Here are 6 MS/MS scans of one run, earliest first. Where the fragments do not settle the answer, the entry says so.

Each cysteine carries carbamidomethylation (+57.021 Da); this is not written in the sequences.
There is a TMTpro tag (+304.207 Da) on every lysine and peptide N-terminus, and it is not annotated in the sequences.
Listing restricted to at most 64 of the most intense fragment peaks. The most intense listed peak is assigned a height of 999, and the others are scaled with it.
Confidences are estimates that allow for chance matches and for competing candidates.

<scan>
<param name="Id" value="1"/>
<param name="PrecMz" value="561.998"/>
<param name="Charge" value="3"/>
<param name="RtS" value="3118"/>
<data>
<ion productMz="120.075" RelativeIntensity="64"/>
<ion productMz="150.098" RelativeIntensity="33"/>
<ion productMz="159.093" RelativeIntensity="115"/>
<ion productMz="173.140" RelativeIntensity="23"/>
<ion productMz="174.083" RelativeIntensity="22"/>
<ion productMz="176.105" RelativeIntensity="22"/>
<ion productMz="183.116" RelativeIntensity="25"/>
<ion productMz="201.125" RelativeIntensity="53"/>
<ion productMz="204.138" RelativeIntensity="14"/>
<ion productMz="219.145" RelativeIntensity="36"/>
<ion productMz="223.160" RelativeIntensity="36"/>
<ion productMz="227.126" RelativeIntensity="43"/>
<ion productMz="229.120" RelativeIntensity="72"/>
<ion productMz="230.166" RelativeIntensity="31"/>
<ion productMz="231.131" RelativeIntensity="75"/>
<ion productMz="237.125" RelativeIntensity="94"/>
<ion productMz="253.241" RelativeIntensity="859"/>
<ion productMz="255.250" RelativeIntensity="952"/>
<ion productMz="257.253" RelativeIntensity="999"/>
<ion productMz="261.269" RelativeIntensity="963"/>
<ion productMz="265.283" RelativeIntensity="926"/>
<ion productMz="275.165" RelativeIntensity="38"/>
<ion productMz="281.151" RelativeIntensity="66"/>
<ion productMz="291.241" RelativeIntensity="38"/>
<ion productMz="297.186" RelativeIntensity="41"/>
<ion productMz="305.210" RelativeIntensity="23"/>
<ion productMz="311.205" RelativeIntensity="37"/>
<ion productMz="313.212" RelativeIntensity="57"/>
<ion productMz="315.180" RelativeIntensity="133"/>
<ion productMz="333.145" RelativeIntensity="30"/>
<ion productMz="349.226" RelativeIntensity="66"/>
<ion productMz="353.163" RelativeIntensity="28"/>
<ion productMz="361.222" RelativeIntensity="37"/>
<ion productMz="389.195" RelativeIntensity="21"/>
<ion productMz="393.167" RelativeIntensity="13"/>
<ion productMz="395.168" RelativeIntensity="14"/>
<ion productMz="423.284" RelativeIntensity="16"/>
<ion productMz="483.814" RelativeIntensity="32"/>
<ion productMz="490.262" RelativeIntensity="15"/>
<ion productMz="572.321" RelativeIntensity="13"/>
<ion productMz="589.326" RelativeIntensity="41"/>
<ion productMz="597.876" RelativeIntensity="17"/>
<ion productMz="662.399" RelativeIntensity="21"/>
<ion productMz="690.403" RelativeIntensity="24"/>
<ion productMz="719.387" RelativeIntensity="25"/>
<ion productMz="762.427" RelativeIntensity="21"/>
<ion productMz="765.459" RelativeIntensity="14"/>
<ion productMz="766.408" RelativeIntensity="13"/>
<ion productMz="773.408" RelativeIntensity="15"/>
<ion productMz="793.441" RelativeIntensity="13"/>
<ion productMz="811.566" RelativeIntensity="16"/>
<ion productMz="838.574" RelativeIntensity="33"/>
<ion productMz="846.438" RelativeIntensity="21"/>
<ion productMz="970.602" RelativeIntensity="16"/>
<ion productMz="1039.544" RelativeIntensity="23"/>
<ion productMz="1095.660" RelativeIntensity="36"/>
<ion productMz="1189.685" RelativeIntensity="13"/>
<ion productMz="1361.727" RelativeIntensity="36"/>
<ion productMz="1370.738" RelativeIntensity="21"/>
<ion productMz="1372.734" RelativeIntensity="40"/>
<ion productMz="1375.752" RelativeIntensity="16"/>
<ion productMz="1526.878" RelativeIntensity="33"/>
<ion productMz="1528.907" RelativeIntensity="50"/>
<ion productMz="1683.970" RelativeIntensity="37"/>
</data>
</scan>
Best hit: TKQEVEVSR (good, 90%)
Annotated peaks:
237.125	y4-NH3^2
361.222	y3
483.814	b3^2
490.262	y4
589.326	y5
597.876	b5^2
662.399	b6^2
838.574	b2
846.438	y7
1095.660	b4

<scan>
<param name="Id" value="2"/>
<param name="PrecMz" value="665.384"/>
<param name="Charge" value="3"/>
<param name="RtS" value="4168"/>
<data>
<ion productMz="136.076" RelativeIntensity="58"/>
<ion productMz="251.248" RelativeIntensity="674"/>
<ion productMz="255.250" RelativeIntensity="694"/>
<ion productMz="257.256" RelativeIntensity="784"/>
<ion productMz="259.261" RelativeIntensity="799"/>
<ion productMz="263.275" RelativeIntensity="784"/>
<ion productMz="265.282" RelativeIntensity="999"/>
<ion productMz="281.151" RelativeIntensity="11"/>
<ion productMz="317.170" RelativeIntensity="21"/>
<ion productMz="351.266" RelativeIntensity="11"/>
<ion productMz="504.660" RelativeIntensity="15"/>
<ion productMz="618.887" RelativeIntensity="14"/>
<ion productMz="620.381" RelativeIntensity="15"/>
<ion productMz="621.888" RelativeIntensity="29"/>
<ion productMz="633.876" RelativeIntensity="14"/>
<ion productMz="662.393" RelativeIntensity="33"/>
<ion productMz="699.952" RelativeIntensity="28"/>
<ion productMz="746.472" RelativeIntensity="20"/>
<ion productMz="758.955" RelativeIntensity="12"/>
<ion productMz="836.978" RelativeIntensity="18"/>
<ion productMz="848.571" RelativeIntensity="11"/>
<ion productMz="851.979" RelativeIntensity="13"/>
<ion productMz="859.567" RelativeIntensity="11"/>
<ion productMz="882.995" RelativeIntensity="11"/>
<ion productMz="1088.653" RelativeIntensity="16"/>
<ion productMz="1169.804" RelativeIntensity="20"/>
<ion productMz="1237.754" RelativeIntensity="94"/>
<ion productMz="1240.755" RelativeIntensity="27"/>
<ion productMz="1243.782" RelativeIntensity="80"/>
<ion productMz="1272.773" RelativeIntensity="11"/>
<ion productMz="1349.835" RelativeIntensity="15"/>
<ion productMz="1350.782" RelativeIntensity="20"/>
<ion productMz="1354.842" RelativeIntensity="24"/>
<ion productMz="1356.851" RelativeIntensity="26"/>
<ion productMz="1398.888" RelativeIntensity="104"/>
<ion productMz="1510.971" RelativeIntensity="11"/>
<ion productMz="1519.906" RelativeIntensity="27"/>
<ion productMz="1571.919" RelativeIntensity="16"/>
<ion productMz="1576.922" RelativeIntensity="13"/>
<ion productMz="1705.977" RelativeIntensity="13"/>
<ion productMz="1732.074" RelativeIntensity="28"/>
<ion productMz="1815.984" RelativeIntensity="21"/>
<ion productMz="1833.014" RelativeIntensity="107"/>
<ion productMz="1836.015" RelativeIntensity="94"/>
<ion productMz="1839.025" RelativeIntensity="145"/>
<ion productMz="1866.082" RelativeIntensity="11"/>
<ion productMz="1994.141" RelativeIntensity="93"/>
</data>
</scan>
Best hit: KKNDIYGED (good, 90%)
Annotated peaks:
136.076	immonium Y
699.952	b4^2
1169.804	b2
1398.888	b4
1732.074	b7
1994.141	parent

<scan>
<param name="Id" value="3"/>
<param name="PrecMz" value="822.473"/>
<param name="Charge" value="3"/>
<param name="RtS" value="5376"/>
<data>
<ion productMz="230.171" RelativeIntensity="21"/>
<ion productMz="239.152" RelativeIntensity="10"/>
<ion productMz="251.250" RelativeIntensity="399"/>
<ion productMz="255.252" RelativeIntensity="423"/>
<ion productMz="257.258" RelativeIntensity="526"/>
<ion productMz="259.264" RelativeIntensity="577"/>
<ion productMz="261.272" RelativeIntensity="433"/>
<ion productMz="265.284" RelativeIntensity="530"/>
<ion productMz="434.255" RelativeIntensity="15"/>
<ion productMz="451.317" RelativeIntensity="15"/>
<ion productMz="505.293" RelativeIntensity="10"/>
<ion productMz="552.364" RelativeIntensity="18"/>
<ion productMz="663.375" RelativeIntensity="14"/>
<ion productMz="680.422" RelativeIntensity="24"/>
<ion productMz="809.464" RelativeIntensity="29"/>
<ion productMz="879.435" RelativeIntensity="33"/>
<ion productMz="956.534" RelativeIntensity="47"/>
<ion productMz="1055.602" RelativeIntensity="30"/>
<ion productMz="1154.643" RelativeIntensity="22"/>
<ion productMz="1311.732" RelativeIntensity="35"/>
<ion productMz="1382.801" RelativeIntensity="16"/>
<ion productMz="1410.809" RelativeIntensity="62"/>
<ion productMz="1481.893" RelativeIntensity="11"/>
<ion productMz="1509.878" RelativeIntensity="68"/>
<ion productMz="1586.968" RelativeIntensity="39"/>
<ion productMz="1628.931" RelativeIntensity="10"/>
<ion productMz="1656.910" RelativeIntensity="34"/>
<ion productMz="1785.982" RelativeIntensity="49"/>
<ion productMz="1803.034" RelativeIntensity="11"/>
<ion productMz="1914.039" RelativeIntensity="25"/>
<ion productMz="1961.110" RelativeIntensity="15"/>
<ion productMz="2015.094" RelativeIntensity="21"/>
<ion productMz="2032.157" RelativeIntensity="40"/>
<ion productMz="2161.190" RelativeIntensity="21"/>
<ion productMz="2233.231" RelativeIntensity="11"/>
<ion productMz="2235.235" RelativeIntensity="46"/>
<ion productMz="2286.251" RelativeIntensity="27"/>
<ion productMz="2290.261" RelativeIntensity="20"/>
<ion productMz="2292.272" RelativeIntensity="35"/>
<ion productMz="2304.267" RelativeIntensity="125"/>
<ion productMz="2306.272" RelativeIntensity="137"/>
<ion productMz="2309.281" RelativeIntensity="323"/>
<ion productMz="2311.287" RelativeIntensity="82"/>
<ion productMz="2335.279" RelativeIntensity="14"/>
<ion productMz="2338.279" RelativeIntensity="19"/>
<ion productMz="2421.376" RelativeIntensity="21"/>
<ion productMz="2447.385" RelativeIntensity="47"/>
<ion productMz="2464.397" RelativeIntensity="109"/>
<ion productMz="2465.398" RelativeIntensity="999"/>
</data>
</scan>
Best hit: EAGTTDKVVFEQTK (good, 90%)
Annotated peaks:
434.255	b1
451.317	y1
505.293	b2
552.364	y2
680.422	y3
809.464	y4
879.435	b6
956.534	y5
1055.602	y6
1311.732	b7
1382.801	a8
1410.809	b8
1509.878	b9
1586.968	y8
1785.982	b11
1803.034	y10
1914.039	b12
1961.110	y12
2015.094	b13
2032.157	y13
2465.398	parent

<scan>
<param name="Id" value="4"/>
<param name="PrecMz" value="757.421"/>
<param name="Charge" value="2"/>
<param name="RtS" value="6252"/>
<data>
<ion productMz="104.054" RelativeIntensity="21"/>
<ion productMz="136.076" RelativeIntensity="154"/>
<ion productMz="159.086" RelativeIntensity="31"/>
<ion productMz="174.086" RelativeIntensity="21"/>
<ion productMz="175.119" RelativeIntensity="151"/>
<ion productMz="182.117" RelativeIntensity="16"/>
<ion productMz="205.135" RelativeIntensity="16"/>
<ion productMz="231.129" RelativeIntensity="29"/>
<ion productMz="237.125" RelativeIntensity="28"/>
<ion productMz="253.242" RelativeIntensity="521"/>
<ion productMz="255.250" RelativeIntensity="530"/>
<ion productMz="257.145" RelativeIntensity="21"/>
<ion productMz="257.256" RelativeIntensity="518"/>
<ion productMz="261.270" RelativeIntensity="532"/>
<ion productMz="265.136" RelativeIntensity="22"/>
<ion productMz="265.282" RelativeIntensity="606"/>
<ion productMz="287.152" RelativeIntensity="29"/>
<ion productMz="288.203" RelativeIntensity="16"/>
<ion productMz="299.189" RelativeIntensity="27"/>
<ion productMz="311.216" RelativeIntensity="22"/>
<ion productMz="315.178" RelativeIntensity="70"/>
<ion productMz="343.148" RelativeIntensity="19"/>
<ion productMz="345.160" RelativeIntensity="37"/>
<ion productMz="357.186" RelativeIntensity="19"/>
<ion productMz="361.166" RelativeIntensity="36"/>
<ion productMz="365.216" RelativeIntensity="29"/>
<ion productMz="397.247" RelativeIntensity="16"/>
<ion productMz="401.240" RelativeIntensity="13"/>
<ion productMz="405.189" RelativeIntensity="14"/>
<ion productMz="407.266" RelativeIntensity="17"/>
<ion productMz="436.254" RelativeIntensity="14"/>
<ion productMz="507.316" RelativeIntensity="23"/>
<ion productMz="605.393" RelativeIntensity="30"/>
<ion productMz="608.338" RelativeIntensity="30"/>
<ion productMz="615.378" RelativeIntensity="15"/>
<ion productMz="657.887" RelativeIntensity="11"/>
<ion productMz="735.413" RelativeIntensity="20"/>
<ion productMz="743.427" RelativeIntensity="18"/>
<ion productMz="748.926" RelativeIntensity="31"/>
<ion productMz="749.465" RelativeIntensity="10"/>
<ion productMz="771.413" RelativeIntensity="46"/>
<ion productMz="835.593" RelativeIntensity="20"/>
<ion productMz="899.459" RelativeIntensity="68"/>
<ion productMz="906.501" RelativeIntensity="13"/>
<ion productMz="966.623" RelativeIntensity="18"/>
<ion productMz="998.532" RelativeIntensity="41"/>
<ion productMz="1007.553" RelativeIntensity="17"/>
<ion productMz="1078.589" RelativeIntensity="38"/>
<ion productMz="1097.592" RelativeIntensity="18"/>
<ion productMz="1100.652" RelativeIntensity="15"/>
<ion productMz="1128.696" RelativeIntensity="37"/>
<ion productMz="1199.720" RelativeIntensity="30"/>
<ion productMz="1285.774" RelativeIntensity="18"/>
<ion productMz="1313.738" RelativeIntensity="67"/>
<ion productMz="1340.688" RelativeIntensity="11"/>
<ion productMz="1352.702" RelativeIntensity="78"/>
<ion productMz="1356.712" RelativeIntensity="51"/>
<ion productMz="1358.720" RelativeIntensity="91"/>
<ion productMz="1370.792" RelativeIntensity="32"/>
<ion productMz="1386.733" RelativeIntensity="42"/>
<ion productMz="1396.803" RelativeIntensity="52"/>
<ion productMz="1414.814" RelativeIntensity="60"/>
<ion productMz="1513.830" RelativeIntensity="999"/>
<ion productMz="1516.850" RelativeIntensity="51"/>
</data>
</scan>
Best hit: MATYQVVELR (good, 90%)
Annotated peaks:
104.054	immonium M
136.076	immonium Y
175.119	y1
288.203	y2
299.189	y5-H2O^2
436.254	b1
608.338	b3
615.378	y5
771.413	b4
899.459	b5
906.501	y7
998.532	b6
1007.553	y8
1078.589	y9
1097.592	b7
1513.830	parent

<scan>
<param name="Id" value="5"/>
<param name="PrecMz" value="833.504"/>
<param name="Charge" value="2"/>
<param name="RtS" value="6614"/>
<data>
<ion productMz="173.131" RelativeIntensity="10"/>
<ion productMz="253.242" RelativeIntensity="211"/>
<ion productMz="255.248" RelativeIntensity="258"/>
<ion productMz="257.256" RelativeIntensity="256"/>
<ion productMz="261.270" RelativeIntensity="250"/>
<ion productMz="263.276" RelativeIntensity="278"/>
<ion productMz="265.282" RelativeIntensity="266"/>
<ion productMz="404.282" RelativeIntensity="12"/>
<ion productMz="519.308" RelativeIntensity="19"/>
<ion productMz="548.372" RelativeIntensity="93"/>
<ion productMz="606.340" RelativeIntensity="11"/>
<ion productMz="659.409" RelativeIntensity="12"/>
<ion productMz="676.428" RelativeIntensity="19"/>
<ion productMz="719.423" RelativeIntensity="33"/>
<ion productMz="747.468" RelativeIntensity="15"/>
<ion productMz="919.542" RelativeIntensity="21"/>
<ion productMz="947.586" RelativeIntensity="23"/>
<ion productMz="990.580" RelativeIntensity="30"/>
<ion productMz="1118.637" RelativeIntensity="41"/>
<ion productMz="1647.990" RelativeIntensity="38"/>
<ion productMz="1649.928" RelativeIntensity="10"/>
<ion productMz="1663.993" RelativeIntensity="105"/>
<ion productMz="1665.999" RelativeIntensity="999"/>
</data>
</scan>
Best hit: VDSLLSAQPK (good, 90%)
Annotated peaks:
404.282	b1
519.308	b2
548.372	y2
606.340	b3
659.409	y3-NH3
676.428	y3
719.423	b4
747.468	y4
919.542	b6
947.586	y6
990.580	b7
1118.637	b8
1665.999	parent

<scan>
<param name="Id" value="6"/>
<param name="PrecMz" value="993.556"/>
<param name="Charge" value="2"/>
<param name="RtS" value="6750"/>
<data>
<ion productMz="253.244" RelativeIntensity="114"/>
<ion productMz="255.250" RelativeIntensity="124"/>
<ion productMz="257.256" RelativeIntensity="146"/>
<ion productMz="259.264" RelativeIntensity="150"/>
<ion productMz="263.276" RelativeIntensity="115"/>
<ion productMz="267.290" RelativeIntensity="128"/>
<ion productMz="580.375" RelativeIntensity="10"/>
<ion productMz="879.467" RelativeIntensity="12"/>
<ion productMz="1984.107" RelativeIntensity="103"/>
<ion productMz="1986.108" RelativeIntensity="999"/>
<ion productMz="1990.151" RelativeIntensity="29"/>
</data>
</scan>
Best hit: GLTSSEPISVMEK (tentative, 60%) or anything else (tentative, 40%)
Annotated peaks:
879.467	b6
1986.108	parent

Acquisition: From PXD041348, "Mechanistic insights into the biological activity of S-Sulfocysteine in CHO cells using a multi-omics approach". The sample material stems from Cricetulus griseus. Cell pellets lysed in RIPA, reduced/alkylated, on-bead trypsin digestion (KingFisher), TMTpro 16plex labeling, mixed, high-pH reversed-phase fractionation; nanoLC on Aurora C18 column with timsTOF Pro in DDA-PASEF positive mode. The sample: run type: fraction series; strain: CHO-K1 GS; material: cells; extract: tryptic peptides, high pH reversed-phase fraction; fraction: fraction 3. The digestion used trypsin. Data were collected on timsTOF Pro.